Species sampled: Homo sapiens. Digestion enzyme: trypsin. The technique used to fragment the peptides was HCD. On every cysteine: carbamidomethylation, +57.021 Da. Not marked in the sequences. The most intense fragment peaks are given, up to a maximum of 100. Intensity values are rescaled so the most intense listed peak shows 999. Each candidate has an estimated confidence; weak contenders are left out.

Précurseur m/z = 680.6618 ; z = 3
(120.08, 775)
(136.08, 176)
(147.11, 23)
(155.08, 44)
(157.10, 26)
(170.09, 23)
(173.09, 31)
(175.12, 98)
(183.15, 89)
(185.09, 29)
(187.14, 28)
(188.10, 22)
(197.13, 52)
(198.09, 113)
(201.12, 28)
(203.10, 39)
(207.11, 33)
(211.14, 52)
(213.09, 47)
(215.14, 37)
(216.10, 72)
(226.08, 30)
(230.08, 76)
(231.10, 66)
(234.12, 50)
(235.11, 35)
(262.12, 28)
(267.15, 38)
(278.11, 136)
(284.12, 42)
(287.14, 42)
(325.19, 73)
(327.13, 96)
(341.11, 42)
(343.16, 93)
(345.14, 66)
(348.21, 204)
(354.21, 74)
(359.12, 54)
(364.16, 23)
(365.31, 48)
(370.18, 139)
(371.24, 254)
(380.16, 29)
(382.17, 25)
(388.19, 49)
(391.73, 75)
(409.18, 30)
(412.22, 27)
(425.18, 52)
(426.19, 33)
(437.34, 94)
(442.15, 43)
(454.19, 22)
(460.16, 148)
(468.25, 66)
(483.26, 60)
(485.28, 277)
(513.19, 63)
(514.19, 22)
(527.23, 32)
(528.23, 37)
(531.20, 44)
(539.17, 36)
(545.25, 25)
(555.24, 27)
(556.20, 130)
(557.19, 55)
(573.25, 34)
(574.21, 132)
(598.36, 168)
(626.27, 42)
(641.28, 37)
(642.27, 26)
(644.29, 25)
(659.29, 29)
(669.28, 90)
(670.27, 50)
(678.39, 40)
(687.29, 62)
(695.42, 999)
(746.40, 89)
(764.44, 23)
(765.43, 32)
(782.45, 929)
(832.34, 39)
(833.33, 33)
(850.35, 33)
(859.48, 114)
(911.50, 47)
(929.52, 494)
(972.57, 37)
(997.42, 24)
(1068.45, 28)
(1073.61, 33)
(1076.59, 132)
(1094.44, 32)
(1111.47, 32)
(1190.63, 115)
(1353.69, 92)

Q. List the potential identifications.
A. [Carbamyl]-ATENDIYNFFSPLNPVR 98%

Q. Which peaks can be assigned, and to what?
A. {"120.08": "immonium F", "136.08": "immonium Y", "157.10": "int(SP-CO)", "175.12": "y1+", "183.15": "int(PL-CO)", "185.09": "int(SP)", "188.10": "a2+", "197.13": "int(PV)", "198.09": "b2-H2O+", "203.10": "int(TE-CO)", "207.11": "int(FS-CO)", "211.14": "int(PL)", "213.09": "int(TE-H2O)", "216.10": "b2+", "230.08": "int(ND)", "231.10": "int(TE)", "234.12": "int(NF-CO)", "235.11": "int(FS)", "262.12": "int(NF)", "278.11": "int(YN)", "325.19": "int(PLN)", "327.13": "b3-H2O+", "341.11": "int(END-H2O)", "343.16": "int(NDI)", "345.14": "b3+", "348.21": "y6++", "354.21": "y3-NH3+", "359.12": "int(END)", "364.16": "int(FFS-H2O)", "371.24": "y3+", "382.17": "int(FFS)", "391.73": "y7++", "412.22": "int(SPLN)", "425.18": "int(YNF)", "442.15": "b4-NH3+", "460.16": "int(TEND)", "468.25": "y4-NH3+", "485.28": "y4+", "556.20": "b5-H2O+", "557.19": "b5-NH3+", "574.21": "b5+", "598.36": "y5+", "669.28": "b6-H2O+", "670.27": "b6-NH3+", "678.39": "y6-NH3+", "687.29": "b6+", "695.42": "y6+", "764.44": "y7-H2O+", "782.45": "y7+", "832.34": "b7-H2O+", "833.33": "b7-NH3+", "850.35": "b7+", "911.50": "y8-H2O+", "929.52": "y8+", "1076.59": "y9+", "1094.44": "b9-NH3+", "1111.47": "b9+", "1190.63": "y10+", "1353.69": "y11+"}

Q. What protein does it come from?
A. Heterogeneous nuclear ribonucleoprotein H (HNRNPH1, P31943), residues 300 to 316; the same sequence is also encoded elsewhere (other genes: 1).

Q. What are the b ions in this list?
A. b2, b3, b5, b6, b7 and b9.